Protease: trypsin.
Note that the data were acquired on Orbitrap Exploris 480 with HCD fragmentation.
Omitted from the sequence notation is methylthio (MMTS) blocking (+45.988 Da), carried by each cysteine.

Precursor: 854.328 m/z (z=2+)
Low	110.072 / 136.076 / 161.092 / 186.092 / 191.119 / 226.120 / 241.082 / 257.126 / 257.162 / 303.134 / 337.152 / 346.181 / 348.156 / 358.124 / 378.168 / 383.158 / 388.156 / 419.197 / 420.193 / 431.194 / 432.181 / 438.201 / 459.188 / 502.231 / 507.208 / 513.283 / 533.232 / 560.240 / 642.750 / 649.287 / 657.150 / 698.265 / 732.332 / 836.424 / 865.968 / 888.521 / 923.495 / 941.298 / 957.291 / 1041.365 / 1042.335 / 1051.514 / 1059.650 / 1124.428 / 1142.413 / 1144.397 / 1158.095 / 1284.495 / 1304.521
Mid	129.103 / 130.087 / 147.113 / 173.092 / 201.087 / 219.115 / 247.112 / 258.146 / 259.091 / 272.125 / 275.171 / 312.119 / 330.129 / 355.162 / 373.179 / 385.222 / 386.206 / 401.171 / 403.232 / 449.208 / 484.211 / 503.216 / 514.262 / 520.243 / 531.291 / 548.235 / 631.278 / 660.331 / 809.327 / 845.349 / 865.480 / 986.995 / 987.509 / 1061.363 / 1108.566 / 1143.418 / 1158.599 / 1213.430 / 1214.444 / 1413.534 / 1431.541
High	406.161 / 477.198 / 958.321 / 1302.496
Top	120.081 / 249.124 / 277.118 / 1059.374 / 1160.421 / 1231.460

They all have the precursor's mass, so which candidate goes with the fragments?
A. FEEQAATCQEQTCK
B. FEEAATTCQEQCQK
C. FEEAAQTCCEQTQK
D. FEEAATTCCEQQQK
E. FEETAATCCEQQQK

FEEAATTCCEQQQK, labeled D.

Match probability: 0.99
Ions assigned: 120.081 is imm(F) | 129.103 is y1-H2O | 130.087 is y1-NH3 | 147.113 is y1 | 173.092 is internal AT | 201.087 is internal EA | 241.082 is internal EE-H2O | 249.124 is a2 | 257.126 is internal QQ | 257.162 is y2-H2O | 258.146 is y2-NH3 | 259.091 is internal EE | 272.125 is internal EAA | 275.171 is y2 | 277.118 is b2 | 312.119 is internal EEA-H2O | 330.129 is internal EEA | 378.168 is a3 | 385.222 is y3-H2O | 386.206 is y3-NH3 | 403.232 is y3 | 406.161 is b3 | 459.188 is b4-H2O | 477.198 is b4 | 514.262 is y4-NH3 | 520.243 is a5 | 531.291 is y4 | 548.235 is b5 | 631.278 is b6-H2O | 642.750 is y11-H2O(2+) | 649.287 is b6 | 660.331 is y5 | 809.327 is y6 | 941.298 is y7-NH3 | 958.321 is y7 | 1041.365 is y8-H2O | 1059.374 is y8 | 1142.413 is y9-H2O | 1160.421 is y9 | 1231.460 is y10 | 1284.495 is y11-H2O | 1302.496 is y11 | 1413.534 is y12-H2O | 1431.541 is y12